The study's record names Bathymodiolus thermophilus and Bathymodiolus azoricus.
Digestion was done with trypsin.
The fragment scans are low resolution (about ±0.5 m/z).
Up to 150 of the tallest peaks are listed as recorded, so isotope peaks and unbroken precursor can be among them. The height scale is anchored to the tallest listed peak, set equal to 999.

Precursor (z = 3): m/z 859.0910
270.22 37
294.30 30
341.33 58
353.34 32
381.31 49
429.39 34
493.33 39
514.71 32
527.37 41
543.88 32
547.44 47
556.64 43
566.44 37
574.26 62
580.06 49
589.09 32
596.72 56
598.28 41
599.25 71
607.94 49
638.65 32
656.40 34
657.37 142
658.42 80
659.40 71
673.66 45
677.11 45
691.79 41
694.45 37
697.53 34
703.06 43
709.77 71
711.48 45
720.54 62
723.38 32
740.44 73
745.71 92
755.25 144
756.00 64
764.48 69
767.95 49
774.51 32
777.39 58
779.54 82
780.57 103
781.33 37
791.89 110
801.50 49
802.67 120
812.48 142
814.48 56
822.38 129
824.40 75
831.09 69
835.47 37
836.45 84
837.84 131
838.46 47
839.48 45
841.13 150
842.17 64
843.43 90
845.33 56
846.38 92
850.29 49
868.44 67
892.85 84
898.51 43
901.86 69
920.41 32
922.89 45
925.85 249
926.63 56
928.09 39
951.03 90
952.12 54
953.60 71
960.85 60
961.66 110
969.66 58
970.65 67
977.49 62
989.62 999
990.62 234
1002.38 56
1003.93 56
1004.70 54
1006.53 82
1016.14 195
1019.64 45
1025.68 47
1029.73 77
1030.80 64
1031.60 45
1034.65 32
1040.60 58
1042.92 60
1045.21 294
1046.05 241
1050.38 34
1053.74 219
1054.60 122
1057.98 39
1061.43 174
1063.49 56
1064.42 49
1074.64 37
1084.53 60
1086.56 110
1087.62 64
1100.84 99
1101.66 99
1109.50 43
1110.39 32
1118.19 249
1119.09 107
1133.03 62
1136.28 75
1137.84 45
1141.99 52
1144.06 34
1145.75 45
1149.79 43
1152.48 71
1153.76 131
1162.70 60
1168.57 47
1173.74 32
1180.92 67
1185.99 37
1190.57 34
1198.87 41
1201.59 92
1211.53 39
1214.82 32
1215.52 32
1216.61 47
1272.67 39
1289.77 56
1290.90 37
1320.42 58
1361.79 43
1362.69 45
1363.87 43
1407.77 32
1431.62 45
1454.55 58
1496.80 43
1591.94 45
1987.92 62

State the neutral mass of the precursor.
2574.251 Da, i.e. (m/z − 1.00728) × 3.

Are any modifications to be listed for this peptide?
No reportable modification.

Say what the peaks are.
y7 (779.54), y10 +GHI (1086.56), y13++ +FFQ (755.25), y16++ +DLI (925.85), y18++ +GA (989.62), y19++ +Q (1053.74), y20++ +E (1118.19), y21++ +A (1153.76), b6 (598.28), b9 +GAD (841.13), y14-H2O++ (802.67), b9 isotope (842.17), y10 isotope (1087.62)

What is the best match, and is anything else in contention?
GPDAEQGADLIFFQGHISPGIYSR
Confidence in the match: confident

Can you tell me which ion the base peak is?
The ion at m/z 989.62 is y18++, corresponding to the last 18 residues (GADLIFFQGHISPGIYSR), charge 2+.